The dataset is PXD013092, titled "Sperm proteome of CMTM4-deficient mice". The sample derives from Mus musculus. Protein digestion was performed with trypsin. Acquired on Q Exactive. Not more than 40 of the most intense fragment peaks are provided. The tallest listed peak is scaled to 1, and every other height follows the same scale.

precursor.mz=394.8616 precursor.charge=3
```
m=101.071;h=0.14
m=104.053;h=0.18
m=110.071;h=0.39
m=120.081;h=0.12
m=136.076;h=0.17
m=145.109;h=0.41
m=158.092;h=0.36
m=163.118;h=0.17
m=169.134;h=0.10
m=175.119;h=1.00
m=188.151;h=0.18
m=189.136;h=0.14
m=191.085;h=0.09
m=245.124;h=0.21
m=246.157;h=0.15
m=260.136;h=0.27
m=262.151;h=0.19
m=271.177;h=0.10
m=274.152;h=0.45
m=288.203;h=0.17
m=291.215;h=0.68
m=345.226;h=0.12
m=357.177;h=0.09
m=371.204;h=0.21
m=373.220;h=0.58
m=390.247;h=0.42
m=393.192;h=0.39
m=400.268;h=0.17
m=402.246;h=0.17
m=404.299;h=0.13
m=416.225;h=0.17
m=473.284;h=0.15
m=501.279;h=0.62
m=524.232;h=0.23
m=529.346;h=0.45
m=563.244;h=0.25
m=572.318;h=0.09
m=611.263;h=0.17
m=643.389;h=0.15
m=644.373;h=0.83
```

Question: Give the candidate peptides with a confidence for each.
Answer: [iTRAQ4plex]-EVQASMMSR
P(correct): 0.99

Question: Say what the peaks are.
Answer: immonium Q at 101.071, immonium M at 104.053, intact tag at 145.109, y1-NH3 at 158.092, y1 at 175.119, y2-NH3 at 245.124, a1 at 246.157, y2 at 262.151, b1 at 274.152, a2 at 345.226, b2 at 373.220, y3 at 393.192, a3 at 473.284, b3 at 501.279, y4 at 524.232, b4 at 572.318, y5 at 611.263

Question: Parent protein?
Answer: Cytoskeleton-associated protein 4 (Ckap4, Q8BMK4), residues 275 to 283.

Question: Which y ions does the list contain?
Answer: y1, y2, y3, y4 and y5.